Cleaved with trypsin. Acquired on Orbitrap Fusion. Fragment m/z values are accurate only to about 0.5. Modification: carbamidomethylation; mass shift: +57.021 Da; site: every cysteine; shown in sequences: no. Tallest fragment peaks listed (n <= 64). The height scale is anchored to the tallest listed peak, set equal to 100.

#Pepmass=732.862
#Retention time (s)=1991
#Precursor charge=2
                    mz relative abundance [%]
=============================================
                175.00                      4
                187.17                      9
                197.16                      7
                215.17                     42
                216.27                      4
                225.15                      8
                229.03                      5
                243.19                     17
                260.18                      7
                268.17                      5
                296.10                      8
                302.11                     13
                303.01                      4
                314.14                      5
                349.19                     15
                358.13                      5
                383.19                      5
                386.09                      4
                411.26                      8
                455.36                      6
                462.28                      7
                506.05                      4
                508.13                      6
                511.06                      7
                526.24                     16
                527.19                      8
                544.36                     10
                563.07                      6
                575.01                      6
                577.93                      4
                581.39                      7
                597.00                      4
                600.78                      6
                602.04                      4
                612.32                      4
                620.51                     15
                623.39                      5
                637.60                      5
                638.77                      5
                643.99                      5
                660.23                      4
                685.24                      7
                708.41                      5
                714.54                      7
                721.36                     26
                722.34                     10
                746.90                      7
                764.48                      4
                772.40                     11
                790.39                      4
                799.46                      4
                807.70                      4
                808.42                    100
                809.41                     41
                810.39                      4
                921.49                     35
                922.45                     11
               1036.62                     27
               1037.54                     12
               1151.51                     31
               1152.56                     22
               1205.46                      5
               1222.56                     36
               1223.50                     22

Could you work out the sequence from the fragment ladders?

Since the precursor at m/z 732.862 has charge 2+, its neutral mass is 1463.709 Da.

y series, read from the C-terminus, beginning at water plus a proton (19.018):
y1 175.00: +155.98 = R
y3 349.19: +174.19 = maybe S + S
y4 462.28: +113.09 = L/I
y6 620.51: +158.23 = a mass that would fit A + S, or G + T
y7 721.36: +100.85 = T
y8 808.42: +87.06 = S
y9 921.49: +113.07 = L/I
y10 1036.62: +115.13 = D
y11 1151.51: +114.89 = D
y12 1222.56: +71.05 = A
Mass difference, last y ion to MH+: 242.16 = a mass that would fit E + L/I, or K/Q + N

The b ions, taken from the N-terminus, build up from a proton (1.007):
b2 243.19: +242.18 = a mass that would fit E + L/I, or K/Q + N
b3 314.14: +70.95 = A
b5 544.36: +230.22 = a mass that would fit D + D, or E + T, or M + V

Combined: [242.18 Da]ADDLST[158.23 Da]L[174.19 Da]R. These steps give only the mass of each gap. Each L may be isoleucine.

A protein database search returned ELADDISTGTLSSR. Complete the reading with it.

242.18 Da is EL, whose residues add up to 242.127.
158.23 Da is GT, whose residues add up to 158.069.
174.19 Da is SS, whose residues add up to 174.064.
Whole peptide: calculated 1463.710 Da, measured 1463.709.

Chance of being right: 99%
Interpreted peaks: y8 (808.42) | a2 (215.17) | y8 13C (809.41) | y12 (1222.56) | y9 (921.49) | y11 (1151.51) | y10 (1036.62) | y7 (721.36) | y12 13C (1223.50) | y11 13C (1152.56) | b2 (243.19) | b5-H2O (526.24) | y6 (620.51) | y3 (349.19) | y10 13C (1037.54) | y9 13C (922.45) | y7 13C (722.34) | b5 (544.36) | b2-H2O (225.15) | b3-H2O (296.10) | b4-H2O (411.26) | y4 (462.28) | b3 (314.14) | y8-H2O (790.39) | y1 (175.00)